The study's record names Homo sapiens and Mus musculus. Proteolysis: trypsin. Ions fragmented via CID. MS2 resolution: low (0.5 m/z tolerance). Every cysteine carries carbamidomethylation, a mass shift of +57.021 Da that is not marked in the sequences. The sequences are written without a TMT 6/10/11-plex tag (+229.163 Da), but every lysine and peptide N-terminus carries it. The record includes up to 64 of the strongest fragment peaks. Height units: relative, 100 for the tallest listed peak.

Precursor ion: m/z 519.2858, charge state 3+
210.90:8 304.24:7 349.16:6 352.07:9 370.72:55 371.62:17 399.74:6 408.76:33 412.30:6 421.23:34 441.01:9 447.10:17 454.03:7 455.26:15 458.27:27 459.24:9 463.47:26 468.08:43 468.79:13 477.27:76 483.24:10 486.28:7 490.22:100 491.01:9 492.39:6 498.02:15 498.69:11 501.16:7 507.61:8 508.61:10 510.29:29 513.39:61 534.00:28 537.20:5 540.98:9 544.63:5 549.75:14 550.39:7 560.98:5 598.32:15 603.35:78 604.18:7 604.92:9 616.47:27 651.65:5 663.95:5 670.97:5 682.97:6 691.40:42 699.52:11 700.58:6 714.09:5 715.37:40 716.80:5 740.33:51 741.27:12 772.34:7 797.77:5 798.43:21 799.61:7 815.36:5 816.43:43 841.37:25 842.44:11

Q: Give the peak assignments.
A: 490.22 (y3), 603.35 (y4), 477.27 (b7^2), 513.39 (precursor-H2O^3), 370.72 (y5^2), 740.33 (y5), 816.43 (b6), 691.40 (b10^2), 715.37 (b5), 421.23 (y6^2), 408.76 (b6^2), 534.00 (b8^2), 616.47 (b4), 458.27 (b2), 841.37 (y6), 798.43 (b6-H2O), 598.32 (b4-H2O or y10-H2O^2), 549.75 (y9^2), 741.27 (y5 M+1), 842.44 (y6 M+1), 459.24 (b2 M+1), 604.18 (y4 M+1), 799.61 (b6-H2O M+1), 304.24 (y2), 349.16 (b5-H2O^2)

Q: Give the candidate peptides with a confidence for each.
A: IDGTVTHLWER
Match probability: 99%

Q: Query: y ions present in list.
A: y2, y3, y4, y5, y6 and y9.